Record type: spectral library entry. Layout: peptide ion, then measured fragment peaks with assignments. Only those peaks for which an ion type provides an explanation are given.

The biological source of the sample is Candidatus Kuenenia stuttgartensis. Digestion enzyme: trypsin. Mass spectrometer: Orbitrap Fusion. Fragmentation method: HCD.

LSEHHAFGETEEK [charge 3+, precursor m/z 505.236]
(120.082,21%) F immonium
(129.103,43%) y1-H2O
(130.087,21%) y1-NH3
(147.114,34%) y1
(173.130,24%) a2
(201.125,14%) b2
(209.105,8%) int(HA)
(231.099,9%) int(ET)
(249.100,7%) int(EH-H2O)
(258.146,41%) y2-H2O
(267.110,17%) int(EH)
(275.127,16%) int(HH)
(276.157,36%) y2
(336.132,18%) int(SEH-H2O)
(338.166,9%) b6²⁺
(354.143,35%) int(SEH)
(386.159,8%) int(EHH-H2O)
(387.190,13%) y3-H2O
(404.170,9%) int(EHH)
(405.200,8%) y3
(491.202,22%) int(SEHH)
(524.244,29%) y9²⁺
(546.252,7%) b10-H2O²⁺
(576.292,8%) a5
(592.774,42%) y10²⁺
(604.288,13%) b5
(635.294,7%) y5
(648.289,12%) y11-H2O²⁺
(657.294,9%) y11²⁺
(674.300,6%) y6-H2O
(675.325,14%) b6
(691.806,12%) y12-H2O²⁺
(692.314,75%) y6
(700.811,100%) y12²⁺
(839.382,54%) y7
(910.421,72%) y8
(1029.470,6%) y9-H2O
(1047.480,55%) y9
Estimated confidence: 99%

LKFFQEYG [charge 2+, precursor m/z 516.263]
(120.082,27%) F immonium
(136.076,100%) Y immonium
(239.104,27%) y2
(240.099,3%) int(QE-H2O)
(242.188,11%) b2
(258.110,11%) int(QE)
(267.151,9%) int(FF-CO)
(276.136,7%) int(FQ)
(295.146,7%) int(FF)
(350.137,3%) y3-H2O
(389.257,7%) b3
(405.179,6%) int(FQE)
(423.205,10%) int(FFQ)
(423.241,3%) int(KFF)
(478.196,6%) y4-H2O
(536.326,3%) b4
(552.248,11%) int(FFQE)
(647.358,5%) b5-NH3
(664.385,5%) b5
(765.433,3%) a6
(775.418,4%) b6-H2O
(776.399,3%) b6-NH3
(793.429,19%) b6
(918.441,4%) y7
Estimated confidence: 99%

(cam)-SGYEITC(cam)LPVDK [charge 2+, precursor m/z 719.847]
(129.103,3%) y1-H2O
(130.087,3%) y1-NH3
(136.077,41%) Y immonium
(147.114,5%) y1
(169.135,3%) int(PV-CO)
(174.088,3%) a2
(184.073,24%) b2-H2O
(193.098,3%) int(GY-CO)
(197.130,4%) int(PV)
(202.083,42%) b2
(215.140,4%) int(IT)
(221.093,3%) int(GY)
(244.131,3%) y2-H2O
(262.087,3%) int(TC(cam))
(262.141,17%) y2
(265.120,5%) int(YE-CO)
(293.115,16%) int(YE)
(312.157,11%) int(PVD)
(337.152,6%) a3
(350.136,4%) int(GYE)
(361.210,3%) y3
(365.148,16%) b3
(375.172,7%) int(ITC(cam))
(406.199,4%) int(YEI)
(425.242,2%) int(LPVD)
(440.252,6%) y4-H2O
(458.263,100%) y4
(466.195,4%) a4
(476.180,4%) b4-H2O
(494.191,37%) b4
(504.215,2%) int(EITC(cam))
(571.348,15%) y5
(579.280,3%) a5
(607.276,8%) b5
(690.313,5%) b6-H2O
(708.324,3%) b6
(731.380,19%) y6
(832.428,71%) y7
(945.512,46%) y8
(1056.545,7%) y9-H2O
(1074.556,36%) y9
(1237.619,18%) y10
(1294.641,8%) y11
Estimated confidence: 85%

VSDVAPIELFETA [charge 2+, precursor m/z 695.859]
(120.081,58%) F immonium
(173.093,14%) y2-H2O
(187.109,24%) b2
(191.104,83%) y2
(284.126,29%) b3-H2O
(302.136,100%) b3
(340.188,66%) int(PIE)
(373.173,61%) int(SDVA)
(373.210,23%) a4
(390.204,12%) int(ELF)
(401.205,15%) b4
(411.226,10%) int(APIE)
(444.247,11%) a5
(449.205,11%) y4-H2O
(453.273,56%) int(PIEL)
(472.242,16%) b5
(519.248,9%) int(ELFE)
(600.342,21%) int(PIELF)
(729.386,34%) int(PIELFE)
(811.424,26%) b8
(901.471,17%) y8-H2O
(919.482,13%) y8
(924.508,17%) b9
Estimated confidence: 99%

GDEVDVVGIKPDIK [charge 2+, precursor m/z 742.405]
(129.103,24%) y1-H2O
(130.087,7%) y1-NH3
(147.114,20%) y1
(173.057,30%) b2
(215.104,6%) int(VD)
(229.120,6%) int(EV)
(242.188,8%) y2-H2O
(245.078,6%) int(DE)
(260.198,59%) y2
(302.100,64%) b3
(314.173,6%) int(VDV)
(326.173,7%) int(PDI)
(341.184,6%) int(KPD)
(344.147,9%) int(DEV)
(371.194,12%) int(DVVG)
(373.174,9%) a4
(383.158,5%) b4-H2O
(401.169,21%) b4
(454.268,12%) y4-H2O
(472.279,72%) y4
(498.186,12%) b5-H2O
(516.196,35%) b5
(542.327,7%) y10²⁺
(582.364,6%) y5-H2O
(587.270,11%) a6
(591.861,6%) y11²⁺
(597.255,10%) b6-H2O
(600.375,36%) y5
(615.265,37%) b6
(713.459,10%) y6
(714.334,8%) b7
(770.481,100%) y7
(771.357,7%) b8
(869.550,82%) y8
(884.440,6%) b9
(968.620,29%) y9
(1083.647,62%) y10
(1182.715,9%) y11
(1224.617,33%) b12
Estimated confidence: 99%

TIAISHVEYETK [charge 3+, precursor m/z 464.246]
(129.103,14%) y1-H2O
(130.087,7%) y1-NH3
(136.076,4%) Y immonium
(147.114,10%) y1
(157.134,21%) int(IA-CO)
(185.130,8%) int(IA)
(187.145,100%) a2
(197.105,4%) int(SH-CO)
(209.141,2%) int(HV-CO)
(215.140,10%) b2
(225.099,13%) int(SH)
(230.151,5%) y2-H2O
(237.136,3%) int(HV)
(248.162,22%) y2
(293.115,2%) int(EY)
(324.168,6%) int(SHV)
(359.194,3%) y3-H2O
(377.205,2%) y3
(409.222,5%) int(AISH)
(453.210,3%) int(SHVE)
(453.224,8%) y7²⁺
(487.735,2%) y8-H2O²⁺
(496.740,15%) y8²⁺
(540.269,7%) y4
(553.283,3%) y9²⁺
(588.801,10%) y10²⁺
(651.301,4%) y5-H2O
(669.312,12%) y5
(768.381,19%) y6
(905.441,5%) y7
(992.473,17%) y8
Estimated confidence: 99%